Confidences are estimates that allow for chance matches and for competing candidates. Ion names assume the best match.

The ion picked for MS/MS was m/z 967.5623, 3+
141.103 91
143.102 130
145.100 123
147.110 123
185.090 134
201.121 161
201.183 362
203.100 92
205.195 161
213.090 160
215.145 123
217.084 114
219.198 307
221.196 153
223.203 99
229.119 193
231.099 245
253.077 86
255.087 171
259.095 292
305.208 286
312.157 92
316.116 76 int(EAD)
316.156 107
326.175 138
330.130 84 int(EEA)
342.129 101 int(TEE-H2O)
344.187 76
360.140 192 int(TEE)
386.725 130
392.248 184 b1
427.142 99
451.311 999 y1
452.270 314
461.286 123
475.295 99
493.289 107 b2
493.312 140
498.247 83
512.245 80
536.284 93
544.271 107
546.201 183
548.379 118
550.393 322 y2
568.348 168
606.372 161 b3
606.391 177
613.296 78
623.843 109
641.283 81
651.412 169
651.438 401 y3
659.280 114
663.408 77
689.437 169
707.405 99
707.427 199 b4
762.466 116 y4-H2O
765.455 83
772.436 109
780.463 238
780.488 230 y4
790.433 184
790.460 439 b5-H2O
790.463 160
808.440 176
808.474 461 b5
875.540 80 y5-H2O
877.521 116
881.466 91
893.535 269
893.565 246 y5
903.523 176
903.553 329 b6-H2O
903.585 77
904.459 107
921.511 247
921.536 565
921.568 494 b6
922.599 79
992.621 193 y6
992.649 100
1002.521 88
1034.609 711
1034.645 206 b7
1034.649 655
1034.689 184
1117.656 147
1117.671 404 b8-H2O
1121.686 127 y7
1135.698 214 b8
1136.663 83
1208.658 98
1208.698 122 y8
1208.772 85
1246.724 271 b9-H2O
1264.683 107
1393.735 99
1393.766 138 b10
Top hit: [iTRAQ8plex]-STLTTLITEEADISEVIETVK[iTRAQ8plex]
Certainty: firm
PTMs: an iTRAQ 8-plex tag on the N-terminus and an iTRAQ 8-plex tag on K21; Monoisotopic mass: 2899.6103 Da; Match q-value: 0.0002; Measured neutral mass: 2899.665 Da; Stretches of unproven order: A11-I13

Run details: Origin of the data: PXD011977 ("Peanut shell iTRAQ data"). The sample was prepared from Arachis hypogaea. Sample details: run type: fraction series; material: shell; extract: high-pH reversed-phase peptide fraction; itraq channels: mixed treatment conditions. The proteins underwent trypsin digestion. Source instrument: TripleTOF 5600.